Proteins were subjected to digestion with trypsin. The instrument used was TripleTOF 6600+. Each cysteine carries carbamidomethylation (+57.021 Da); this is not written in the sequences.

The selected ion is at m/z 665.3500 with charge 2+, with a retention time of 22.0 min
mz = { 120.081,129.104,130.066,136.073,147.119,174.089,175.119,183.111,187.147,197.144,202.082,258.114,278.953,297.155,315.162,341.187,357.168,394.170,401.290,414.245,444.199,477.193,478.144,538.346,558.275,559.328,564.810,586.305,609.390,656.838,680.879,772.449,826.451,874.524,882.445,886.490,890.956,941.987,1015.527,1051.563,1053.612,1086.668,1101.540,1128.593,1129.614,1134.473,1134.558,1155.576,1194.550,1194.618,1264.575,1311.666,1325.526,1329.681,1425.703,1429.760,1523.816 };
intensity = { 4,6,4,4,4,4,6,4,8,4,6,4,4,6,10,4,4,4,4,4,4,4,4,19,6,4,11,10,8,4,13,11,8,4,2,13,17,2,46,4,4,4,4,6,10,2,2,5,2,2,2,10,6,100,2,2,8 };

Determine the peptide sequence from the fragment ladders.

The neutral mass calculated from the precursor m/z 665.3500 and charge 2+ is 1328.685 Da.

y series (read from the C-terminus; start 19.018, water plus a proton):
y1 175.119: +156.101 = R
y3 401.290: +226.171 = perhaps L/I + L/I
y4 538.346: +137.056 = H
y5 609.390: +71.044 = A
y6 772.449: +163.059 = Y
y7 886.490: +114.041 = N
y8 1015.527: +129.037 = E
Step from the final y ion to the whole peptide (MH+): 314.17 = tentatively K + W, order unknown

In the b series, reading runs from the N-terminus and begins at a proton (1.007):
b2 202.082: +201.075 = tentatively N + S, order unknown
b3 315.162: +113.080 = L/I
b 1155.576: +840.414 = a gap, not read here
The gap from the last b ion to the whole peptide (MH+, less water) is 156.11, which corresponds to R

Reading, N- to C-terminus: <gap 201.075>LENYAH<gap 226.171>R (unresolved stretches are given as masses). L = Leu or Ile.

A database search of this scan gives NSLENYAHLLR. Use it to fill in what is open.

Gap 201.075 -> NS (201.075)
Gap 226.171 -> LL (226.168)
The whole peptide comes to 1328.684 Da, against 1328.685 measured.

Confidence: secure, 99%
Assigned peaks: {"136.073": "immonium Y", "174.089": "a2", "175.119": "y1", "202.082": "b2", "297.155": "b3-H2O", "315.162": "b3", "401.290": "y3", "538.346": "y4", "564.810": "y9++", "609.390": "y5", "656.838": "precursor-NH3++", "772.449": "y6", "886.490": "y7", "1015.527": "y8", "1155.576": "b10"}